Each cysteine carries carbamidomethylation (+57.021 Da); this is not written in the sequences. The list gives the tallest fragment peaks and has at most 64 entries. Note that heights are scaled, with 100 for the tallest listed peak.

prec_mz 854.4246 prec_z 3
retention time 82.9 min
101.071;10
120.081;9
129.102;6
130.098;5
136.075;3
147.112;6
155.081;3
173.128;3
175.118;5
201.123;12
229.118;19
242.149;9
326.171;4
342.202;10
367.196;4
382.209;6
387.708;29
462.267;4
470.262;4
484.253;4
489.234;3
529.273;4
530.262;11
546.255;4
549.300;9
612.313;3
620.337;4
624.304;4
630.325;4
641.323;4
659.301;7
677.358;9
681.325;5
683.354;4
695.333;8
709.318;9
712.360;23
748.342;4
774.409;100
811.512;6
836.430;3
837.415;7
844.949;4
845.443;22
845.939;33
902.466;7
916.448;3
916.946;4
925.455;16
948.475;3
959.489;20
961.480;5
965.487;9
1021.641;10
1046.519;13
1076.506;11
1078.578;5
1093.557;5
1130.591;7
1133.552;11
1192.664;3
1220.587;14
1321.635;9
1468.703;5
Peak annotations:
| m/z | ion |
|---|---|
| 175.118 | y_1 |
| 462.267 | y_4 |
| 549.300 | y_5 |
| 620.337 | y_6 |
| 677.358 | y_7 |
| 774.409 | y_8 |
| 387.708 | y_8²⁺ |
| 902.466 | y_9 |
| 959.489 | y_10 |
| 1046.519 | y_11 |
| 1133.552 | y_12 |
| 1220.587 | y_13 |
| 1321.635 | y_14 |
| 1468.703 | y_15 |
| 925.455 | y_19²⁺ |
| 229.118 | b_2 |
| 342.202 | b_3 |
| 470.262 | b_4 |
| 641.323 | b_6 |
| 712.360 | b_7 |
| 1093.557 | b_11 |
| 916.448 | y_19-H2O²⁺ |
| 916.946 | y_19-NH3²⁺ |
| 624.304 | b_6-NH3 |
| 695.333 | b_7-NH3 |
| 948.475 | b_10-NH3 |
| 201.123 | a_2 |
| 155.081 | int(PG) |
| 242.149 | int(LQ) |
| 382.209 | int(PGVQ) |
| 529.273 | int(PGVQF) |
| 630.325 | int(PGVQFT) |
| 101.071 | immonium Q |
| 120.081 | immonium F |
Peptide call: DLLQGNAPGVQFTSSSGQPGASSSLR (0.99)
Mods: none
Molecular formula: C107H173N33O40
Precursor error: +0.1 ppm
Intensity explained: 66%
Precursor neutral mass: 2560.252 Da

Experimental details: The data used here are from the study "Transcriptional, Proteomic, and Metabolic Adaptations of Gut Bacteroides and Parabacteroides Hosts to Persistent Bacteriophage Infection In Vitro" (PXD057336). Proteins were proteolysed with trypsin. Recorded with HCD fragmentation (instrument: Orbitrap Exploris 480).